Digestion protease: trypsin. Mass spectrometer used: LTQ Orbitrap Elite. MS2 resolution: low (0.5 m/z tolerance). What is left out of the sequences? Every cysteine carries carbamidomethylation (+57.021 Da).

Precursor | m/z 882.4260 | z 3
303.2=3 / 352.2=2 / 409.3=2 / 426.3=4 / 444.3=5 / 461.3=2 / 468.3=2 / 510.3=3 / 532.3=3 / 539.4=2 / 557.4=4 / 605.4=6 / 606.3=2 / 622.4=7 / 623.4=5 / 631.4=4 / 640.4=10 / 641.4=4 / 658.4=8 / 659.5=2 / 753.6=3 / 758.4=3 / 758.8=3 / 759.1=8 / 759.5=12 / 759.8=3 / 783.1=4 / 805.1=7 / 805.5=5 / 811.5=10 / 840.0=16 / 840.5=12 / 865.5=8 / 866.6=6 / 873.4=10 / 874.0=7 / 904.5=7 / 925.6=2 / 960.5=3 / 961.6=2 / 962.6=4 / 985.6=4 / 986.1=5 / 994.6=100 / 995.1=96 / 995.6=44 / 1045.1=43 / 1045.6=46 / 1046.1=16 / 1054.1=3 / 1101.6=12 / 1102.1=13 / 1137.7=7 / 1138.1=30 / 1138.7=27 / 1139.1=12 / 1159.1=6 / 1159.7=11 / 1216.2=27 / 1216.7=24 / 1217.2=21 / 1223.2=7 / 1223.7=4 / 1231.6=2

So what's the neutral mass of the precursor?
2644.256 Da, where the mass equals 3 times (m/z − 1.00728).

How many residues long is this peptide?
The peptide is 24 residues long.

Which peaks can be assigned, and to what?
303.2 is y2; 426.3 is b4-H2O; 444.3 is b4; 532.3 is y4; 539.4 is b5-H2O; 557.4 is b5; 640.4 is b6-H2O; 658.4 is b6; 659.5 is b6 iso1; 783.1 is y13²⁺; 811.5 is y14²⁺; 840.0 is y15²⁺; 994.6 is y18²⁺; 1045.1 is y19²⁺; 1101.6 is y20²⁺; 1159.1 is y21²⁺; 1216.2 is y22²⁺

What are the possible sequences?
* TLNDLTPIVGGTMNTIHSM(+15.99)TNDQR, 85%
* TLNDLTPIVGGTM(+15.99)NTIHSMTNDQR, 5%
The doubt is over which residue is modified.

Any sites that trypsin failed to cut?
No missed cleavages.

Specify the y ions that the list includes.
y2, y4, y13, y14, y15, y18, y19, y20, y21 and y22.

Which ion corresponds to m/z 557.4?
The m/z 557.4 peak is b5, meaning the first 5 residues (TLNDL), charge 1+.

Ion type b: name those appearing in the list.
b4, b5 and b6.